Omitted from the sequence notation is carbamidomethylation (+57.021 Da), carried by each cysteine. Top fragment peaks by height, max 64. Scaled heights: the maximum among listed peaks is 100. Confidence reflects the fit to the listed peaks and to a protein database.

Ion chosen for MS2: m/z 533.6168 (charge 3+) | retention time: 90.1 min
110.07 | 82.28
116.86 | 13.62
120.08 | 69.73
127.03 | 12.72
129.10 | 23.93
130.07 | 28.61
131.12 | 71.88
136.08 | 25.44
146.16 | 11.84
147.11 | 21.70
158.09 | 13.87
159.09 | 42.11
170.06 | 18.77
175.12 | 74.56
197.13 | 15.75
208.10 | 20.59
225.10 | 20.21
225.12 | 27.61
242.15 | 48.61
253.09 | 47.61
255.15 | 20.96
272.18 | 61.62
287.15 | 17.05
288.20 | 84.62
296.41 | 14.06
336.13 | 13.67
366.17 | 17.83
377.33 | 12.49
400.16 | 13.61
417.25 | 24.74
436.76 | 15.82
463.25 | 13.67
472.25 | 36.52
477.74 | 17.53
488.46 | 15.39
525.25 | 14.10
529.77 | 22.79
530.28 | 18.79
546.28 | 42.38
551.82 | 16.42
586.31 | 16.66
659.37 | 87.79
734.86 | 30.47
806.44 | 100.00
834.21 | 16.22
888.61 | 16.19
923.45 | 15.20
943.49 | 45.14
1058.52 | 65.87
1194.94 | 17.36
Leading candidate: IQWIDHFIEELR (near certain)
Modifications: none
Chemical formula: C75H111N19O20
Mass error: +2.1 ppm
Measured neutral mass: 1597.829 Da
Order taken from the database: I1-Q2
Annotation:
110.07 | 82.28 Imm-H
116.86 | 13.62 ?
120.08 | 69.73 Imm-F
127.03 | 12.72 ?
129.10 | 23.93 ?
130.07 | 28.61 ?
131.12 | 71.88 ?
136.08 | 25.44 ?
146.16 | 11.84 ?
147.11 | 21.70 ?
158.09 | 13.87 y1-NH3
159.09 | 42.11 Imm-W
170.06 | 18.77 ?
175.12 | 74.56 y1
197.13 | 15.75 ?
208.10 | 20.59 ?
225.10 | 20.21 int(DH-CO)
225.12 | 27.61 b2-NH3
242.15 | 48.61 b2
253.09 | 47.61 int(DH)
255.15 | 20.96 ?
272.18 | 61.62 ?
287.15 | 17.05 ?
288.20 | 84.62 y2
296.41 | 14.06 ?
336.13 | 13.67 ?
366.17 | 17.83 int(IDH)
377.33 | 12.49 ?
400.16 | 13.61 int(DHF)
417.25 | 24.74 y3
436.76 | 15.82 ?
463.25 | 13.67 y7-H2O++
472.25 | 36.52 y7++
477.74 | 17.53 ?
488.46 | 15.39 ?
525.25 | 14.10 ?
529.77 | 22.79 y8++
530.28 | 18.79 ?
546.28 | 42.38 y4
551.82 | 16.42 ?
586.31 | 16.66 y9++
659.37 | 87.79 y5
734.86 | 30.47 y11-NH3++
806.44 | 100.00 y6
834.21 | 16.22 ?
888.61 | 16.19 ?
923.45 | 15.20 b7-NH3
943.49 | 45.14 y7
1058.52 | 65.87 y8
1194.94 | 17.36 ?

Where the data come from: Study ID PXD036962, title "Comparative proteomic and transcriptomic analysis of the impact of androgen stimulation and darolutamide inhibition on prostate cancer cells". Sample from Homo sapiens. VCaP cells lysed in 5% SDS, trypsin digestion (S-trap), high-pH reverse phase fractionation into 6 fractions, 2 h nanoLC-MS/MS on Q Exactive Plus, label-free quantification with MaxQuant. Sample conditions: strain: VCaP; material: prostate cancer cell line. Protease for the digest: trypsin. The measurements used Q Exactive Plus as the mass spectrometer and HCD for fragmentation.